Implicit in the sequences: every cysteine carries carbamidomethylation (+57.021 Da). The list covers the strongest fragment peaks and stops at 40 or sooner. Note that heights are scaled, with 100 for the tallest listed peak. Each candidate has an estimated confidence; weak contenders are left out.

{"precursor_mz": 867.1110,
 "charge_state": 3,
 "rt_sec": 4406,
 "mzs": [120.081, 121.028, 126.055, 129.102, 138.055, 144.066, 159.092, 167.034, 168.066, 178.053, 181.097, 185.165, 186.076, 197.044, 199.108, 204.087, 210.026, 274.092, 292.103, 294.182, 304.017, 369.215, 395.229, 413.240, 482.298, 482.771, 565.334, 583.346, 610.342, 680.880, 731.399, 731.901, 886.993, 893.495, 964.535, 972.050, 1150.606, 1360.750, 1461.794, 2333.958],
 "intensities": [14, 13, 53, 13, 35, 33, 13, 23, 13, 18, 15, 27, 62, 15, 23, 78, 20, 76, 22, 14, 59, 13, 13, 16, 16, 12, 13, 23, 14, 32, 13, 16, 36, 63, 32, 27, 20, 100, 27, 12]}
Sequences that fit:
* GLPTITPLWAPSVHIGQR with O-linked sugar of composition HexNAc1Hex1NeuAc1 (+656.228 Da); the site is not settled - very likely, 90%
Neutral mass: 2598.311 Da
Peak assignments: 138.055 -> oxonium HexNAc fragment; 144.066 -> oxonium HexNAc fragment; 159.092 -> immonium W; 168.066 -> oxonium HexNAc-2H2O; 181.097 -> int. PT-H2O; 186.076 -> oxonium HexNAc-H2O; 199.108 -> int. PT; 204.087 -> oxonium HexNAc; 274.092 -> oxonium NeuAc-H2O; 292.103 -> oxonium NeuAc; 369.215 -> b4; 413.240 -> int. PTIT; 482.298 -> b5; 482.771 -> y9^2; 565.334 -> b6-H2O; 583.346 -> b6; 610.342 -> y5; 680.880 -> y12^2; 731.399 -> y13^2; 731.901 -> y13^2 isotope; 886.993 -> y16^2; 893.495 -> y8; 964.535 -> y9; 972.050 -> Y0^2; 1150.606 -> y10; 1360.750 -> y12; 1461.794 -> y13

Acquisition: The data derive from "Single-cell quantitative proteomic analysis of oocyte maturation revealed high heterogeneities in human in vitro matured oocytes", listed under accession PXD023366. In terms of species, the sample is from Homo sapiens. Experimental condition: material: oocyte (single cell); time: metaphase II; treatment: in vitro maturation. The protease here was trypsin. Acquired on Q Exactive HF with HCD.